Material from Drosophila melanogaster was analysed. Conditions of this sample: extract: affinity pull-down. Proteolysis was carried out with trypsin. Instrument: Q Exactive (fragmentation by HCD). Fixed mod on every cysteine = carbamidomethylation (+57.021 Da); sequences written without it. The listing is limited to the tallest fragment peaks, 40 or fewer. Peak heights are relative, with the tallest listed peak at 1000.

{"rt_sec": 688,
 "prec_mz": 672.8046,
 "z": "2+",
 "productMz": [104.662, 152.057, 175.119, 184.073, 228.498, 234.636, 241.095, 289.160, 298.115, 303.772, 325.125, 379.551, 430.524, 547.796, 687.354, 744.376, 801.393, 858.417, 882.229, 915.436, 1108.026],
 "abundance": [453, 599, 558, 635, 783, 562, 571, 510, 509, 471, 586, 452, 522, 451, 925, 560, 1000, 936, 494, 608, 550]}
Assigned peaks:
175.119 → y1 +R
289.160 → y3 +GG
687.354 → y9
744.376 → y10 +G
801.393 → y11 +G
858.417 → y12 +G
915.436 → y13 +G
184.073 → b3-H2O
241.095 → b4-H2O
298.115 → b5-H2O
Interpretation: SGGGGGGGGGGGGGGGLGGR
Estimated probability: 90%
Modifications: none; Formula: C49H81N23O22; Mass error: +1.5 ppm; Share of listed intensity explained: 53%; Cleavages seen: 7 of 19; Protein's organism: Drosophila melanogaster; Residues whose order the peaks leave open: S1-G7, G12-L17